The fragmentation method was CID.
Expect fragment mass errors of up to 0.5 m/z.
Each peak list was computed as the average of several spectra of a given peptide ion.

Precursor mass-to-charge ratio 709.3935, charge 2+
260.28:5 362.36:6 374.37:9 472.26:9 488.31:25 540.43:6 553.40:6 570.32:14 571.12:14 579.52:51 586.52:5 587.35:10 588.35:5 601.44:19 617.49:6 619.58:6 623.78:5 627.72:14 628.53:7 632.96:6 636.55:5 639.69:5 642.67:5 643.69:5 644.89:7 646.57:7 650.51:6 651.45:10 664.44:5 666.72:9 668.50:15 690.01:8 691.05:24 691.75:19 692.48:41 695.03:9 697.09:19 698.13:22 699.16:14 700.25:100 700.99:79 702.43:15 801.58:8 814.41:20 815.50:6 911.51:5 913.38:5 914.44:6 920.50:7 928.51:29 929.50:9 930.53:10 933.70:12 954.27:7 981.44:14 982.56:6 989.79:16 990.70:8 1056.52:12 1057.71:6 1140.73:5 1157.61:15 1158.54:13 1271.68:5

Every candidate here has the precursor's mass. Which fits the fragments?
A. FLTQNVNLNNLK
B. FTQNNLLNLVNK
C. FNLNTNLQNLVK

Which one? A, FLTQNVNLNNLK. A count of matched b and y ions gives 12 for A, 4 for B and 3 for C.

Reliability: 0.99
Marked peaks: 700.25 (precursor-18^2); 579.52 (y10^2); 928.51 (y8); 488.31 (y4); 814.41 (y7); 601.44 (y5); 1157.61 (y10); 570.32 (y10-18^2); 1056.52 (y9); 587.35 (b5-17); 930.53 (b8); 929.50 (y8+i); 472.26 (b4-18); 374.37 (y3); 1057.71 (y9+i); 815.50 (y7+i); 260.28 (y2); 911.51 (y8-17); 1271.68 (b11); 588.35 (b5-17+i); 913.38 (b8-17)